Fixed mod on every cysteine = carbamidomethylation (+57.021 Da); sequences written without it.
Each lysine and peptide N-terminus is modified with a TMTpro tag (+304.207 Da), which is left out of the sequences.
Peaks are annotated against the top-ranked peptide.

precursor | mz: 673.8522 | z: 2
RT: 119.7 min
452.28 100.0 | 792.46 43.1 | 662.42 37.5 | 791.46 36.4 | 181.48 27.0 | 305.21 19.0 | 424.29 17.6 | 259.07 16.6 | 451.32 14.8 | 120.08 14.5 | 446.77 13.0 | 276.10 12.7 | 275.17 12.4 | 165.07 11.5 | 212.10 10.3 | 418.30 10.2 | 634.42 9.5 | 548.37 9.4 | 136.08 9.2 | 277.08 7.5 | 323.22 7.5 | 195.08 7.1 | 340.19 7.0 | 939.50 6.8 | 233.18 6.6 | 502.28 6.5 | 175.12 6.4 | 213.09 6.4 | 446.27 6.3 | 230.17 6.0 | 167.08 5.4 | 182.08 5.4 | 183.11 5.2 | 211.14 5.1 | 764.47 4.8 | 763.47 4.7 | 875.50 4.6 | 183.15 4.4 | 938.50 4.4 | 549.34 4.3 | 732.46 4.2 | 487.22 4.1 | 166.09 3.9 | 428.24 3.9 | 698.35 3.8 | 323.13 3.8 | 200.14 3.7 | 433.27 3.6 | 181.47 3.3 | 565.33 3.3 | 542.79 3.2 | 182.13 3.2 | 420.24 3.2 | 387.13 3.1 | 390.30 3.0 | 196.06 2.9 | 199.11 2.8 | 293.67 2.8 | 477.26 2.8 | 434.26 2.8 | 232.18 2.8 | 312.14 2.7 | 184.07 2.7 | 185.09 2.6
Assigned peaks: 120.08 -> Imm-F | 136.08 -> Imm-Y | 182.08 -> y1 | 305.21 -> whole tag | 340.19 -> int(PLE) | 424.29 -> a1 | 452.28 -> b1 | 487.22 -> int(PLEM[Oxidation]) | 549.34 -> b2 | 634.42 -> a3 | 662.42 -> b3 | 763.47 -> a4 | 791.46 -> b4 | 938.50 -> b5
Likeliest peptide: FPLEM[Oxidation]QVY, probability 99%
Modifications: oxidation on M5; Theoretical neutral mass: 1345.6913 Da; Share of listed intensity explained: 44%; Source protein: Receptor-type tyrosine-protein phosphatase zeta (Ptprz1, B9EKR1); Protein positions: 149-156; Protein's organism: Mus musculus; Neutral mass: 1345.690 Da; Cleavage: one end was not made by the enzyme; Order not shown by the fragments: Q6-V7

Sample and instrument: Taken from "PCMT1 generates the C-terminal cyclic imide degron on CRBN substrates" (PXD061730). Species in the dataset: Homo sapiens and Mus musculus. Sample details: run type: fraction series; material: hippocampus; tmt channels: wild type and Crbn knockout mice (4 each); fraction: 14. Digestion protease: trypsin. Note that the data were acquired on Orbitrap Eclipse with HCD fragmentation.